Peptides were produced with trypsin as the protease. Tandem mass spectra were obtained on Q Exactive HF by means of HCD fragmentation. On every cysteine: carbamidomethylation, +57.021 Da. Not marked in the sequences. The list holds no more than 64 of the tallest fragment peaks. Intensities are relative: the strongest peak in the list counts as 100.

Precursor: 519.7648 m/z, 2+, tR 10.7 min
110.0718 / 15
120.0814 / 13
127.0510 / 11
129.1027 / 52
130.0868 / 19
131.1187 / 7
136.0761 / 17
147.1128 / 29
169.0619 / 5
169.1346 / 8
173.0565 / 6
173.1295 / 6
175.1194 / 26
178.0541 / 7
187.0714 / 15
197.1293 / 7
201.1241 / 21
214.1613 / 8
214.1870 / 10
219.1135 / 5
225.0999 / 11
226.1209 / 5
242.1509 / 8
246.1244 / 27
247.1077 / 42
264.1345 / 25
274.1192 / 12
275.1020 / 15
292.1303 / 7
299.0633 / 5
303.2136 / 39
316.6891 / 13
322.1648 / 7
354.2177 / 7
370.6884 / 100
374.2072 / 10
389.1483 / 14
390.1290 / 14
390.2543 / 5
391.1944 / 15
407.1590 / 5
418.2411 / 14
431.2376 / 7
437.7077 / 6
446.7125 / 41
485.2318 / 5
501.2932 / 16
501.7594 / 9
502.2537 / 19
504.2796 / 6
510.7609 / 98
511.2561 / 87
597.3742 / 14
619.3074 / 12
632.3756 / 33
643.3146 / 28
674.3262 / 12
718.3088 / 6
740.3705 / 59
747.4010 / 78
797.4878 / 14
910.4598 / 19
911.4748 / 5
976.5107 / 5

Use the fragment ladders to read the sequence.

Taking the precursor at m/z 519.7648 with its charge of 2+, we get a neutral mass of 1037.515 Da.

For the y series, read from the C-terminus and start from water plus a proton (19.018):
y1 147.1128: +128.0950 = K
y2 303.2136: +156.1008 = R
y3 418.2411: +115.0275 = D
y5 632.3756: +214.1345 = a gap, perhaps L/I + T
y6 747.4010: +115.0254 = D
y7 910.4598: +163.0588 = Y
From the final y ion to the full peptide (MH+): 128.06 = Q

The b ladder begins at 1.007 (a proton) and is read from the N-terminus:
b2 292.1303: +291.1230 = a gap, perhaps Q + Y
b3 407.1590: +115.0287 = D

Sequence with mass gaps: QYD[214.1345]DRK.

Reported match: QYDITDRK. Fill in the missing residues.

214.1345 Da is IT, whose residues add up to 214.132.
Total: 1037.514 Da calculated, 1037.515 Da from the precursor.

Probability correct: 0.99
Peak annotations:
  129.1027 y1-H2O
  130.0868 y1-NH3
  136.0761 immonium Y
  147.1128 y1
  264.1345 a2
  274.1192 b2-H2O
  275.1020 b2-NH3
  292.1303 b2
  303.2136 y2
  316.6891 y5++
  374.2072 y6++
  389.1483 b3-H2O
  390.1290 b3-NH3
  407.1590 b3
  418.2411 y3
  437.7077 b7-H2O++
  446.7125 b7++
  502.2537 y4-NH3
  510.7609 prec-H2O++
  511.2561 prec-NH3++
  632.3756 y5
  718.3088 b6-H2O
  747.4010 y6
  910.4598 y7